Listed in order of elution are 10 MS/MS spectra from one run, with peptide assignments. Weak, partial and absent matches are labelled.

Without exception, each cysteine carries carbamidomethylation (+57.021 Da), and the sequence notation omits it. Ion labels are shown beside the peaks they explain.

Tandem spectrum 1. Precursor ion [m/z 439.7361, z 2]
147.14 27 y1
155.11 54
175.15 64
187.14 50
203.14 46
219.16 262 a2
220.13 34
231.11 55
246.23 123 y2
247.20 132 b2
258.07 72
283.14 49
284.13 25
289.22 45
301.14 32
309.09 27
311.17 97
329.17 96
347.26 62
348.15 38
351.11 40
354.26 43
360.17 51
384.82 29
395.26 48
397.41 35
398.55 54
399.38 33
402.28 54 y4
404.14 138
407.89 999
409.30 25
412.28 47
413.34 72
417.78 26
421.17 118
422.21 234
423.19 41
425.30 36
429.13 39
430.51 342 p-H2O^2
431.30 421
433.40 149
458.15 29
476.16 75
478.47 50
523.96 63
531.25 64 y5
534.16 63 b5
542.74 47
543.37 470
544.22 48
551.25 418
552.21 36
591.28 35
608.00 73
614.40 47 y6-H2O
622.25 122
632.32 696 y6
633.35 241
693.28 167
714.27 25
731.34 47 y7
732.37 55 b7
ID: M(ox)VTEGVVK - 99%
Molecular formula: C37H67N9O13S
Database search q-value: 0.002
Source protein: Translation initiation factor IF-2 (infB, P0A706)
Protein positions: 816-823
Precursor neutral mass: 877.458 Da

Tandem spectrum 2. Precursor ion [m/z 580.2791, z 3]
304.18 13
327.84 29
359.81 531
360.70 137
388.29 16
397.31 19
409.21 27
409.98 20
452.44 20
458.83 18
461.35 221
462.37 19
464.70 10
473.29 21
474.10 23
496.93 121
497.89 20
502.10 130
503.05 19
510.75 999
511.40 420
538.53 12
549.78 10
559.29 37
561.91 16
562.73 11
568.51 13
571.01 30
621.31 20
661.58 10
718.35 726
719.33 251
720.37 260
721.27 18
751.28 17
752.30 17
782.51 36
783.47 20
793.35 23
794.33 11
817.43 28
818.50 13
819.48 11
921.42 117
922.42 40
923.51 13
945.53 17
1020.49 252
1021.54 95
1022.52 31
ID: no reliable match
Precursor neutral mass: 1737.815 Da

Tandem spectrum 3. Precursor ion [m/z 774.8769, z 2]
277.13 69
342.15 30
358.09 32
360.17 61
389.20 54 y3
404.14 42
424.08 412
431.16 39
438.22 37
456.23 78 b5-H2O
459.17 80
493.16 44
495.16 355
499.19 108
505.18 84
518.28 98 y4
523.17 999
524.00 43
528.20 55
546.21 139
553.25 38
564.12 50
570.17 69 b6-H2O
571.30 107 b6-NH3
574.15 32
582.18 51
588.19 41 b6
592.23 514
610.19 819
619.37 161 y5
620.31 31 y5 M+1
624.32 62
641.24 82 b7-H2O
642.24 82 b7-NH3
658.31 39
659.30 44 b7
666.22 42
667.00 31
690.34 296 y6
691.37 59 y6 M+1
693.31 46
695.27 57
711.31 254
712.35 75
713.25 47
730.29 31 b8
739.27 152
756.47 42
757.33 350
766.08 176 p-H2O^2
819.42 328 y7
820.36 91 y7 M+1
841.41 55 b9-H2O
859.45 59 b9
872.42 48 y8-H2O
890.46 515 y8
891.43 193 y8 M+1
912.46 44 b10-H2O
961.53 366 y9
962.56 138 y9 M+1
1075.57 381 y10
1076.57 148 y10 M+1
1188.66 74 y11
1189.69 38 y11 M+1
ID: TN(deam)GSLNAAEATETLR - 90%; else TNGSLN(deam)AAEATETLR - 5%
Molecular formula: C62H105N19O27
Source protein: Penicillin-binding protein activator LpoB (lpoB, P0AB39)
Protein positions: 112-126
Precursor neutral mass: 1547.739 Da

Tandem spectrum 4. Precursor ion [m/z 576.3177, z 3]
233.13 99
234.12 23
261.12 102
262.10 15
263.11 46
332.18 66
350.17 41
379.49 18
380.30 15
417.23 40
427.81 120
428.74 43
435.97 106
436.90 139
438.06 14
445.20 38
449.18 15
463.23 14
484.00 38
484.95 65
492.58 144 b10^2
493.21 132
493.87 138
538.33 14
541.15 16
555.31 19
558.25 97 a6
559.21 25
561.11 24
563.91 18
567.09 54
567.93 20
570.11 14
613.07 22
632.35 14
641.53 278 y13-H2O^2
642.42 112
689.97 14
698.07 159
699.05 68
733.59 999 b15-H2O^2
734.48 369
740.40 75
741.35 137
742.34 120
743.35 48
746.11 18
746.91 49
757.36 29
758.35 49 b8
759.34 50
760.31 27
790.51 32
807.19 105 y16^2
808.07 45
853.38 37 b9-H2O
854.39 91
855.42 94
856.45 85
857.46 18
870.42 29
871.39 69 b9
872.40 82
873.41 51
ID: IGPCSAATIIDTLGIPK - 40%; else VQLNGSGLTVQASPLSR - 20%
Precursor neutral mass: 1725.931 Da

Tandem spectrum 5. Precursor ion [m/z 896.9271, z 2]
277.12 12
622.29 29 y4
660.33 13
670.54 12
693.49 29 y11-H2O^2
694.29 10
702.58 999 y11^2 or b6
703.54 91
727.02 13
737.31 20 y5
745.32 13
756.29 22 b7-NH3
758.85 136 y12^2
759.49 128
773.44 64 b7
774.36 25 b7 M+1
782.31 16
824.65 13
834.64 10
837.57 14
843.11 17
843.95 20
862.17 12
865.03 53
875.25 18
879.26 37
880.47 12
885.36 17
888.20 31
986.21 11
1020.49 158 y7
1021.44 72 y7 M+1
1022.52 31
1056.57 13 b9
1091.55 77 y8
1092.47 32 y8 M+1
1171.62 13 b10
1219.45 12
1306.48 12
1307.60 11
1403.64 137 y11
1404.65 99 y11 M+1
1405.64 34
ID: LYIPSQAPWDM(ox)WNR - 99%
Molecular formula: C83H117N21O22S
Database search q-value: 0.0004
Source protein: Chaperone protein HtpG (htpG, P0A6Z5)
Protein positions: 278-291
Precursor neutral mass: 1791.840 Da

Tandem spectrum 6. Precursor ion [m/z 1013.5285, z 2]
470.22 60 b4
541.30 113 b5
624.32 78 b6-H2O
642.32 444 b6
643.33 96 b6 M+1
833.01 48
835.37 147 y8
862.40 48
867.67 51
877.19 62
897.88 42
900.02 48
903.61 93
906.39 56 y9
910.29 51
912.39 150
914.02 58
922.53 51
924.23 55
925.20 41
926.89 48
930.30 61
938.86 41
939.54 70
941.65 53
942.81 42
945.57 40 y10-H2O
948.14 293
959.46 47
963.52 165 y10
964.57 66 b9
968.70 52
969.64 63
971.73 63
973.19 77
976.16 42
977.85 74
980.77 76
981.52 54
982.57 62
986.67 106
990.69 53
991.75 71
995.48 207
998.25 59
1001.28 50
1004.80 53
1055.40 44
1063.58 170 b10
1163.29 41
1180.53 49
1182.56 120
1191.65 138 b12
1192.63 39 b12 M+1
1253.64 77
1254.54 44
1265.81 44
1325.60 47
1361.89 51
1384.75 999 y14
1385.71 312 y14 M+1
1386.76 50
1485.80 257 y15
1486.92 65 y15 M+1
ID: DIQLATPPQVGAPATEYAAL - 90%
Molecular formula: C91H144N22O30
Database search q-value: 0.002
Source protein: Glycine dehydrogenase (decarboxylating) (gcvP, Q8XD33)
Protein positions: 49-68
Precursor neutral mass: 2025.042 Da

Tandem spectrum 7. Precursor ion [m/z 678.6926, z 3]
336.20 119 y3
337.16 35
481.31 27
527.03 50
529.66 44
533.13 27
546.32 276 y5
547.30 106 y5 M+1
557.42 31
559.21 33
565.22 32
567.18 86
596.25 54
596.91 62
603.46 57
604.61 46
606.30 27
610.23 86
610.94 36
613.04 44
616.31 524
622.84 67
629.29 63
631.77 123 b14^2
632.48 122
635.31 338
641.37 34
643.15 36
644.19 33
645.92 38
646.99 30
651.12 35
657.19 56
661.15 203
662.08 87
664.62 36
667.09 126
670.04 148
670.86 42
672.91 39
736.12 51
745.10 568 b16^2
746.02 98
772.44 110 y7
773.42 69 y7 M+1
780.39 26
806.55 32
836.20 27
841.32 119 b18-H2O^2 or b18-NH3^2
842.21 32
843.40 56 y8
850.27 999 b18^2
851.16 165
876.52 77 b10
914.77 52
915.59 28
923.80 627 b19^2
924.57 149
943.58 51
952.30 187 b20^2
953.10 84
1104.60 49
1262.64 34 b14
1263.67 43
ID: QAGIALAGGHSIDAPEPIFGL - 90%
Molecular formula: C92H144N24O28
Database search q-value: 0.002
Source protein: Selenide, water dikinase (selD, P66794)
Protein positions: 131-151
Precursor neutral mass: 2033.056 Da

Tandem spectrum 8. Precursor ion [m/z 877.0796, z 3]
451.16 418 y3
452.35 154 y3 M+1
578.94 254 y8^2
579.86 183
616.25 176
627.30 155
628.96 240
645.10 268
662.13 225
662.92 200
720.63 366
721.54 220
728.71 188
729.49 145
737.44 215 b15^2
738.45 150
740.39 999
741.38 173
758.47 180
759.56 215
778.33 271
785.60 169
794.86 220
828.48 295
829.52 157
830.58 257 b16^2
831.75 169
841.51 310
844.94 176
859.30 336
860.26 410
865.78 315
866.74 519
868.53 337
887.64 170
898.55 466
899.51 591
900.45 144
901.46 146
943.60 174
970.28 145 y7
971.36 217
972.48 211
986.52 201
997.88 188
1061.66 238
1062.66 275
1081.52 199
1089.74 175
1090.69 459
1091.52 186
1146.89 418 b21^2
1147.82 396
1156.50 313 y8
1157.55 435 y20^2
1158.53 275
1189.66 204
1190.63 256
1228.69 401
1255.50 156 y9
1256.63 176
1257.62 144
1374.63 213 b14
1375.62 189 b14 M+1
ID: TTLAGDTLDNSN(deam)GIVWDM(ox)AWLYR - 50%; else TTLAGDTLDN(deam)SNGIVWDM(ox)AWLYR - 15%
Precursor neutral mass: 2628.217 Da

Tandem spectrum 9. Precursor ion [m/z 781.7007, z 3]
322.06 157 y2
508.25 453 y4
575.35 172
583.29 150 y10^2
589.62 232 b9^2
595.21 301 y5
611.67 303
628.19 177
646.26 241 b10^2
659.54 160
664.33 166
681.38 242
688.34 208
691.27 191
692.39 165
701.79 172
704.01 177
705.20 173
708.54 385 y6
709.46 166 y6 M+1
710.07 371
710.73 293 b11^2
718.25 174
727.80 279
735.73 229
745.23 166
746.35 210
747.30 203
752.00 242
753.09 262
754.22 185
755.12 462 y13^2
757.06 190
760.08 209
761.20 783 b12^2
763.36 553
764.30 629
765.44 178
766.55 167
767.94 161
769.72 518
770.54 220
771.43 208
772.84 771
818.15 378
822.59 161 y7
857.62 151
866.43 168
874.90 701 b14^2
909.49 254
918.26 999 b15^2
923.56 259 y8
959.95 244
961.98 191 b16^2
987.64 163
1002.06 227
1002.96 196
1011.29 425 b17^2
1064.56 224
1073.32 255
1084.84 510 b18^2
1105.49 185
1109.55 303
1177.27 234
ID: M(ox)KDEEWN(deam)DIIETNLSSVFR - 80%
Precursor neutral mass: 2342.080 Da

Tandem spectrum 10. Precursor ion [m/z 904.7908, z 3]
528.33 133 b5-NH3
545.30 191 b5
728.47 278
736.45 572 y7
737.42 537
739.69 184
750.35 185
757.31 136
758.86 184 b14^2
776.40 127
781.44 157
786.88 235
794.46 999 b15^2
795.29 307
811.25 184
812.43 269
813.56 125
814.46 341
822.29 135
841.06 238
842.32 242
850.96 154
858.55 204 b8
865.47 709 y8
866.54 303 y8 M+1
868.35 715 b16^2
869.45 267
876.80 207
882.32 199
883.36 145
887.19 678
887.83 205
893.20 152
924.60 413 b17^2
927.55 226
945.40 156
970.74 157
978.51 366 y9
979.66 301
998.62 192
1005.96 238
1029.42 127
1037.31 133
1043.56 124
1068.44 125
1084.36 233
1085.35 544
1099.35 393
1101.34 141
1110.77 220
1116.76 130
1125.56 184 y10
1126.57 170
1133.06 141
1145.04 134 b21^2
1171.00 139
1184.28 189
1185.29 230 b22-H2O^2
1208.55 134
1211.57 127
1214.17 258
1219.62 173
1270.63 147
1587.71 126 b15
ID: NVFALPTDM(ox)PIEDGAFIEPITVGLH - 90%
Molecular formula: C124H190N28O38S
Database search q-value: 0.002
Source protein: Galactitol 1-phosphate 5-dehydrogenase (gatD, P0A9S4)
Protein positions: 127-151
Precursor neutral mass: 2711.351 Da

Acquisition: Sample: Escherichia coli. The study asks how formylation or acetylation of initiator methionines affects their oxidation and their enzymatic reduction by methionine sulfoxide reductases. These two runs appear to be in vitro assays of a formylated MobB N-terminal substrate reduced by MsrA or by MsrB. Proteolytic enzyme: trypsin. The fragmentation method was CID. Low-resolution MS/MS; allow 0.5 m/z on fragment masses.